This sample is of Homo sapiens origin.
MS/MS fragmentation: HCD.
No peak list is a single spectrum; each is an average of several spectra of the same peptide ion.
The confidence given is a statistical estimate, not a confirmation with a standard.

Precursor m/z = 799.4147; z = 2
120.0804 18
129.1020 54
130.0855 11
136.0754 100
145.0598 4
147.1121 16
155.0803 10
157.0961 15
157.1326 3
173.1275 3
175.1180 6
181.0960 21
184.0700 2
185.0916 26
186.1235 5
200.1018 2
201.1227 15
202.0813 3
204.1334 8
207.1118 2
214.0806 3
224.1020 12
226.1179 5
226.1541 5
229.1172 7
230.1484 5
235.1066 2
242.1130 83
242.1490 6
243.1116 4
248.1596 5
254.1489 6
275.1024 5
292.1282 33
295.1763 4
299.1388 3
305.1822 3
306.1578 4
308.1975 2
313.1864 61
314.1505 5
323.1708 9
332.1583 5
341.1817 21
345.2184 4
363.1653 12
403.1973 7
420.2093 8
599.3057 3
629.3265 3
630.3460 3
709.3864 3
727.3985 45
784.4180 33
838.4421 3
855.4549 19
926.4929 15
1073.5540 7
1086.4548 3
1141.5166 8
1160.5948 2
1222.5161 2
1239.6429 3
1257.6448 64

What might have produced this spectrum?
SPGVPSFAAGPPISEGK 99%

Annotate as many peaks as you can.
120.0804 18 imm. F
129.1020 54 y1-H2O+
130.0855 11 y1-NH3+
136.0754 100 ?
145.0598 4 ?
147.1121 16 y1+
155.0803 10 int. PG
157.0961 15 a2+
157.1326 3 ?
173.1275 3 int. IS-CO
175.1180 6 ?
181.0960 21 ?
184.0700 2 ?
185.0916 26 b2+
186.1235 5 y2-H2O+
200.1018 2 int. AAG
201.1227 15 int. IS
202.0813 3 ?
204.1334 8 y2+
207.1118 2 int. SF-CO
214.0806 3 ?
224.1020 12 b3-H2O+
226.1179 5 int. AGP
226.1541 5 ?
229.1172 7 ?
230.1484 5 ?
235.1066 2 int. SF
242.1130 83 b3+
242.1490 6 ?
243.1116 4 b3+ isotope
248.1596 5 ?
254.1489 6 int. PGV
275.1024 5 ?
292.1282 33 ?
295.1763 4 ?
299.1388 3 ?
305.1822 3 ?
306.1578 4 ?
308.1975 2 int. PPI
313.1864 61 a4+
314.1505 5 int. PSF-H2O
323.1708 9 b4-H2O+
332.1583 5 int. PSF
341.1817 21 b4+
345.2184 4 ?
363.1653 12 ?
403.1973 7 int. PSFA
420.2093 8 y4+
599.3057 3 ?
629.3265 3 y13++
630.3460 3 y6+
709.3864 3 y7-H2O+
727.3985 45 y7+
784.4180 33 y8+
838.4421 3 ?
855.4549 19 y9+
926.4929 15 y10+
1073.5540 7 y11+
1086.4548 3 ?
1141.5166 8 ?
1160.5948 2 y12+
1222.5161 2 ?
1239.6429 3 y13-H2O+
1257.6448 64 y13+